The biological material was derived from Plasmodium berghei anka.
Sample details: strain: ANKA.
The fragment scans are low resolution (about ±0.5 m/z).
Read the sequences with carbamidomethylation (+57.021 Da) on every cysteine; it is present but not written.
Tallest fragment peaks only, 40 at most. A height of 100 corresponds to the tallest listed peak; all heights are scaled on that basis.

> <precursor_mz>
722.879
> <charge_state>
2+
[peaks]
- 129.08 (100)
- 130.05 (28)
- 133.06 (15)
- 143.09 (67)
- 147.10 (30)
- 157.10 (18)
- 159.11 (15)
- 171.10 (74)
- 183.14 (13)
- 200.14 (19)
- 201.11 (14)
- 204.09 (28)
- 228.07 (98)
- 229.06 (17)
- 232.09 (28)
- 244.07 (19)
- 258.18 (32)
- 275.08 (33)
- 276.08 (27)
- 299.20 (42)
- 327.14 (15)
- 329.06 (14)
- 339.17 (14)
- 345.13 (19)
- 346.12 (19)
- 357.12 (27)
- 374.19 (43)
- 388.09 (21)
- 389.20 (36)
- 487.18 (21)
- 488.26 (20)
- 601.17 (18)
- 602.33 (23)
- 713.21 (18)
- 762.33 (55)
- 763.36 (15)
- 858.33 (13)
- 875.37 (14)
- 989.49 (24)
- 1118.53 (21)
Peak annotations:
y1-18	129.08
a2	143.09
y1	147.10
b2	171.10
a3	200.14
b3	228.07
y2	276.08
a4	299.20
b4	327.14
y3	389.20
y4	488.26
y5	602.33
y6	762.33
y6 iso1	763.36
y7-17	858.33
y7	875.37
y8	989.49
y9	1118.53
Possible peptides: {"VAGVENICNVIEK": "high, 99%"}
PTMs: only the fixed ones; Theoretical neutral mass: 1443.7392 Da; Intensity explained: 59%; Bond coverage: 11 of 12; Neutral mass: 1443.743 Da; Residues the ladder does not order: V1-A2